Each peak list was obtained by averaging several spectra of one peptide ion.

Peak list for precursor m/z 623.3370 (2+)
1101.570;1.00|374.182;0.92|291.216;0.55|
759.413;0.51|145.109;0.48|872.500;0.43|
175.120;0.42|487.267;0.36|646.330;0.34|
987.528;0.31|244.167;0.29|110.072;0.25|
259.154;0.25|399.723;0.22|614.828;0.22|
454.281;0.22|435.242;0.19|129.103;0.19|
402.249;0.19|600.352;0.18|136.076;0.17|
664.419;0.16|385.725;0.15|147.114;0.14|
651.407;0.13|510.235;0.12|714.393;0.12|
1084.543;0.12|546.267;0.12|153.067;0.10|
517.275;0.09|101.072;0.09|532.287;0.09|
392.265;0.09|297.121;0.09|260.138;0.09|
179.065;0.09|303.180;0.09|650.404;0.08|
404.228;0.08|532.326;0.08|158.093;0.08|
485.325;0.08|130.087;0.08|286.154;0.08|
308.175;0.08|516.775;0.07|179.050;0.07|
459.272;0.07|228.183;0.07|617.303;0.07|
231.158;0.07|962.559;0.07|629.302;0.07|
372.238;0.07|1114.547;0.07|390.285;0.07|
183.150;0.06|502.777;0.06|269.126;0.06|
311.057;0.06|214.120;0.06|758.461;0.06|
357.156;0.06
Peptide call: (itraq4)-NDILNQTQR 0.99
Chemical formula: C48[13C]3H88N17[15N]O18
Theoretical neutral mass: 1244.6595 Da
Intensity explained: 47%
Backbone bonds with an ion: 8 of 8
Annotation: imm(Q) at 101.07; cleaved tag at 145.11; y1-NH3 at 158.09; y1 at 175.12; a1 at 231.16; b1 at 259.15; y2-NH3 at 286.15; y2 at 303.18; b2-NH3 at 357.16; b2 at 374.18; y3 at 404.23; a3 at 459.27; b3 at 487.27; y4 at 532.29; b4 at 600.35; p-NH3^2+ at 614.83; y5-NH3 at 629.30; y5 at 646.33; b5 at 714.39; y6 at 759.41; y7 at 872.50; y8 at 987.53

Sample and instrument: The sample under study is from Plasmodium falciparum. The fragments were produced by HCD.